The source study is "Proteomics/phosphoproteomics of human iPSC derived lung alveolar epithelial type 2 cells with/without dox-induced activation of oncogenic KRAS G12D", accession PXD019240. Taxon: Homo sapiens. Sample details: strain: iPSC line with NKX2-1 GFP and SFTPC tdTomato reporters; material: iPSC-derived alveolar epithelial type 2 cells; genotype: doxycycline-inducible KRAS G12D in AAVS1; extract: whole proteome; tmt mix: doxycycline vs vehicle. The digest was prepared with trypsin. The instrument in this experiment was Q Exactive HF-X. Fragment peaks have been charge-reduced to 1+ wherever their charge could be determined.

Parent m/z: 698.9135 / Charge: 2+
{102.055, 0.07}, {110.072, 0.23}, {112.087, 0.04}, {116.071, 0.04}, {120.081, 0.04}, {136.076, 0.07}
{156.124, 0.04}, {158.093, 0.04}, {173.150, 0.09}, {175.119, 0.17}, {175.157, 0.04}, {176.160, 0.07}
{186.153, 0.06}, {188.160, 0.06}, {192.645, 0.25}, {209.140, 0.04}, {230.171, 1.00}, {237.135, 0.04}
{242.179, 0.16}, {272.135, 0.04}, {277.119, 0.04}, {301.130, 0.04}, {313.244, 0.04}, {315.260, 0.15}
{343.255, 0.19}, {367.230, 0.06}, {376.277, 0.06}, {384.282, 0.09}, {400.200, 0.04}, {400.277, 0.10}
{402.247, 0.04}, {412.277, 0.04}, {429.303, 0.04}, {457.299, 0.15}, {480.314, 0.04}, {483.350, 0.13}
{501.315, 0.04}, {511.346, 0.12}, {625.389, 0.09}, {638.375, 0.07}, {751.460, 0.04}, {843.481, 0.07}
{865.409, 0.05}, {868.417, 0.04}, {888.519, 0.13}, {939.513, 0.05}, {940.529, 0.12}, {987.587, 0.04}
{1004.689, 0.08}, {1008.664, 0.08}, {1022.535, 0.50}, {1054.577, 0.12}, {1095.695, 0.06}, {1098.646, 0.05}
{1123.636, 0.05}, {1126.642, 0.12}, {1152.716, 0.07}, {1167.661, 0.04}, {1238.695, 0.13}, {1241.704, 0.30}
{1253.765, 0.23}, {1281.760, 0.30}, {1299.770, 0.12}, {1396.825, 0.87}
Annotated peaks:
E immonium	102.055
y(1)	116.071
whole tag	230.171
a(1)	315.260
b(1)	343.255
b(2)	400.277
a(3)	429.303
b(3)	457.299
y(6)	843.481
y(7)	940.529
b(6)	1008.664
y(9)	1054.577
b(7)	1095.695
b(8)	1152.716
a(9)	1253.765
b(9)	1281.760
prec	1396.825
Putative peptide: [TMT6plex]-LGGPPK[TMT6plex]SGEP (secure, 99%)
Chemical formula: C57[13C]8H107N13[15N]2O18
Calculated monoisotopic mass: 1395.8128 Da
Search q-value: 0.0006
Protein match: PHD finger protein 23 (PHF23, Q9BUL5)
Protein positions: 394-403
Residues the ladder does not order: P5-K6